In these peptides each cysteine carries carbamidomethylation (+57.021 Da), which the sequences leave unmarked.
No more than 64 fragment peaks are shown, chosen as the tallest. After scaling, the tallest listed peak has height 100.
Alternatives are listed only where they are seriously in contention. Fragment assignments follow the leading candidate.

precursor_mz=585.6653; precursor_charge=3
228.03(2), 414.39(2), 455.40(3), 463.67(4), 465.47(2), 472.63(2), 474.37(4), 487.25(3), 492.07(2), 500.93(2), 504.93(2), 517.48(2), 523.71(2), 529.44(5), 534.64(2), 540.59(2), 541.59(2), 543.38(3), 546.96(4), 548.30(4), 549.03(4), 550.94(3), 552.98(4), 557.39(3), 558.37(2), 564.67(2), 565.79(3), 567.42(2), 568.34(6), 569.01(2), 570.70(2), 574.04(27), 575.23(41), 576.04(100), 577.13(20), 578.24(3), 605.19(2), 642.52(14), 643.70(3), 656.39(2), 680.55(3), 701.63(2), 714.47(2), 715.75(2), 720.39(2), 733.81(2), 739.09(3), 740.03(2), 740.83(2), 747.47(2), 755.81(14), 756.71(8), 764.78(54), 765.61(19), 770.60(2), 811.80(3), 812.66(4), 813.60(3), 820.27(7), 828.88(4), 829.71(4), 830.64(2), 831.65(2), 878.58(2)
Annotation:
y5 529.44
y6 +L 642.52
y8 +GL 812.66
y15^2+ 764.78
y6 M+1 643.70
Proposed peptide: VQTKPGFANGLLDGLPK (99%)
Mods: none; Calculated monoisotopic mass: 1753.9727 Da; Share of listed intensity explained: 18%; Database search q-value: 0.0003

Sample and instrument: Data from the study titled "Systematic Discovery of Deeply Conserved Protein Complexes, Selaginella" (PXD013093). Derived from Selaginella moellendorffii. Sample conditions: run type: fraction series; material: green tissue; extract: native protein extract, size exclusion chromatography; fraction: SEC fraction 30. Protein cleavage by trypsin. For these measurements the instrument was Orbitrap Fusion Lumos. Fragment masses are of low resolution, good to about 0.5 m/z.